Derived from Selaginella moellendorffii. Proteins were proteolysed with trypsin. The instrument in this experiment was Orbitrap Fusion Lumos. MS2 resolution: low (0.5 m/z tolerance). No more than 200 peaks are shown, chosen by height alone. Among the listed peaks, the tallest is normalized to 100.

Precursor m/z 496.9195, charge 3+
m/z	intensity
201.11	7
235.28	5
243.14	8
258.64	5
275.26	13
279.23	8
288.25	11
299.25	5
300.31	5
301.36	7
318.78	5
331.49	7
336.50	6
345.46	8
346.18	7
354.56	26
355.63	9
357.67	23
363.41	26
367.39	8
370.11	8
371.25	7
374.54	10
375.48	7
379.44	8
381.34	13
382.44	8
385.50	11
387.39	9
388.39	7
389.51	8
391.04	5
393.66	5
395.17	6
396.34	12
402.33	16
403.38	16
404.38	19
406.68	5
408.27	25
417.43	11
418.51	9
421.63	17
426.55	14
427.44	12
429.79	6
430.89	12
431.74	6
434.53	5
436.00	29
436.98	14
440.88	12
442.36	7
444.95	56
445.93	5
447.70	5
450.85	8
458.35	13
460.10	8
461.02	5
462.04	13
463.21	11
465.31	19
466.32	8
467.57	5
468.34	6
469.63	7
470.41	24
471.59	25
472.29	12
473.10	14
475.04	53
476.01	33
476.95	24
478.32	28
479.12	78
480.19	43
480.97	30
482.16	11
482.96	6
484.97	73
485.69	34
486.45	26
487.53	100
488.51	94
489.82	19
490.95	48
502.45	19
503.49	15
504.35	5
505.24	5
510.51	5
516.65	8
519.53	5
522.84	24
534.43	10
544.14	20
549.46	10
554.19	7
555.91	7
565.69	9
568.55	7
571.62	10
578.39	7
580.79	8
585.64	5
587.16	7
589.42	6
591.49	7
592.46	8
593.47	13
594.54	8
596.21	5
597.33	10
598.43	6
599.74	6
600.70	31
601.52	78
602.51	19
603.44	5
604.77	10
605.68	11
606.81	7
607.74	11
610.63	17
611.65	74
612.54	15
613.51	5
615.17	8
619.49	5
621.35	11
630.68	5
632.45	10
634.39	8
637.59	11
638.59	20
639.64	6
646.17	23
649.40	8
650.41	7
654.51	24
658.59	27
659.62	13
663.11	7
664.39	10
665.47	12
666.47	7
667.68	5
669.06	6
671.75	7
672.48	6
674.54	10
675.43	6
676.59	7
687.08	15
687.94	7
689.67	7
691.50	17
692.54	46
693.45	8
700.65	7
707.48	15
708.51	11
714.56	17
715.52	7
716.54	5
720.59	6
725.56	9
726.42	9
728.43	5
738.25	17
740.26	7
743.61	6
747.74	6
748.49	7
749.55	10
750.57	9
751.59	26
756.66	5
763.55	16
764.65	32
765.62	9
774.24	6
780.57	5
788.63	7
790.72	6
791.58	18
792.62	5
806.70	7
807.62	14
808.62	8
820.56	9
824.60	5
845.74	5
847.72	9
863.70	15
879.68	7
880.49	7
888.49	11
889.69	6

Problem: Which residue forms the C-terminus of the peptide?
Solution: The residue is lysine (K).

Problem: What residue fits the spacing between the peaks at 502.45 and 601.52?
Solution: The residue matching the gap of 99.07 is valine (V), residue mass 99.07.

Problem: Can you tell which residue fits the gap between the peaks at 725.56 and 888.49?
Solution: Peak-to-peak difference 162.93; matches tyrosine (Y), residue mass 163.06.

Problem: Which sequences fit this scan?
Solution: HKDTQDYVGAVAGK - very strong, 99%

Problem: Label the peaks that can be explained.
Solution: 601.52 y7, 444.95 b7^2, 490.95 parent-18^3, 764.65 y8, 522.84 b9^2, 602.51 y7 isotope, 502.45 y6, 275.26 y3, 381.34 b3, 888.49 b7, 765.62 y8 isotope, 725.56 b6

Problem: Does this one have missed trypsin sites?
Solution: 1 found, after K2.

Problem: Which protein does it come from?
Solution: Eukaryotic translation initiation factor 3 subunit C (SELMODRAFT_437467, D8QR29), residues 798 to 811; the same sequence is also encoded elsewhere (other genes: 1).

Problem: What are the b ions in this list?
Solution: b3, b6, b7 and b9.